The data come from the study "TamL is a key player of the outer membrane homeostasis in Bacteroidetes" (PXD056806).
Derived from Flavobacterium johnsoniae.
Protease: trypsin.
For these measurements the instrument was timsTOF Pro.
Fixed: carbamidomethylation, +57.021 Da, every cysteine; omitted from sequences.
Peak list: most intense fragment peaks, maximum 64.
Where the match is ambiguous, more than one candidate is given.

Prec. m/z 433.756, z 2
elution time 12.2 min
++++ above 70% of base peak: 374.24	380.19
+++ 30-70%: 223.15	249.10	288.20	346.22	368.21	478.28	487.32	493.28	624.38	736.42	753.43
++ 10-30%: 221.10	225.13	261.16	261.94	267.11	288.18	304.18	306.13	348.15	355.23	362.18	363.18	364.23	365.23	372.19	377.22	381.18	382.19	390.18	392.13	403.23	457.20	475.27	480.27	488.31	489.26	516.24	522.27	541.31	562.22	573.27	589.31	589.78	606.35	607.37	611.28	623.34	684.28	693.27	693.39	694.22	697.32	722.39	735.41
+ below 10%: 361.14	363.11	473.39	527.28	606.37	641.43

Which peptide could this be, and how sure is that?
{"IEHIINK": "90%"}

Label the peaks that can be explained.
249.10 (int EH-H2O); 261.16 (y2); 267.11 (int EH); 304.18 (y5-NH3++); 362.18 (b3-H2O); 364.23 (int HII); 368.21 (y6-H2O++); 374.24 (y3); 377.22 (y6++); 380.19 (b3); 475.27 (b4-H2O); 487.32 (y4); 493.28 (b4); 606.35 (b5); 624.38 (y5); 735.41 (y6-H2O); 753.43 (y6)

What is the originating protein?
histidine kinase (BKM63_15460, A0A1J7BR68), residues 912 to 918 (shared; other genes: 1).

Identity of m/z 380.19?
Ion b3 is the peak at m/z 380.19: the first 3 residues (IEH), charge 1+.

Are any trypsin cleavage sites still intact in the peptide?
There are none.

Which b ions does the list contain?
b3, b4 and b5.